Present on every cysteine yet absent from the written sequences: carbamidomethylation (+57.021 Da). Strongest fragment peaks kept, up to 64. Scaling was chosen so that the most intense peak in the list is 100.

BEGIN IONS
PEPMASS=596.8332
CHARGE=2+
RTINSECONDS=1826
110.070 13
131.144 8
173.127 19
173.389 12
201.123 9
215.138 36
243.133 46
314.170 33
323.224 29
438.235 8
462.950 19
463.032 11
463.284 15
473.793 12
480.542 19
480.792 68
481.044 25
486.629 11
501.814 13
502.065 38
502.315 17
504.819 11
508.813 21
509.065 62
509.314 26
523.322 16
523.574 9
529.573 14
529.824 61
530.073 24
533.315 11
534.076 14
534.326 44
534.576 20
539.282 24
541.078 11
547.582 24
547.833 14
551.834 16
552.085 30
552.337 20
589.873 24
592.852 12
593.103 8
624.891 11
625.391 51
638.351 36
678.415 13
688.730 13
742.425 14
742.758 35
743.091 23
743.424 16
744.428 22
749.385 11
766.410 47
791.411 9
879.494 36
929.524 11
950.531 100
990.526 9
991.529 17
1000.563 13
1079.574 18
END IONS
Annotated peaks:
438.24  y4
539.28  y5 +T
638.35  y6 +V
766.41  y7 +Q
879.49  y8 +L
950.53  y9 +A
1079.57  y10 +E
243.13  b2 +LE
314.17  b3 +A
749.39  y7-NH3
215.14  a2
Ranked matches: {"LEALQVTGSFK": "near certain"}
PTMs: none; Molecular formula: C54H89N13O17; Monoisotopic mass: 1191.6499 Da; Error: +1.6 ppm; Explained intensity: 27%; Bonds covered: 7 of 10; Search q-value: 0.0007; Protein match: Phenylserine dehydratase (psdht, A0A0D8FXN4); Location: 37-47; Taxon: Ferrimicrobium acidiphilum; Stretches of unproven order: G8-K11

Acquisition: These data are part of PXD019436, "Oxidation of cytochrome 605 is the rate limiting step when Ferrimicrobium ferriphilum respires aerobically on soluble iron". The sample originates from Ferrimicrobium acidiphilum DSM 19497. Recorded for this sample: run type: fraction series; strain: DSM 19497; material: cells; fraction: basic reverse phase fraction 11. Proteins were proteolysed with trypsin. Instrument = Orbitrap Fusion; fragmentation = HCD.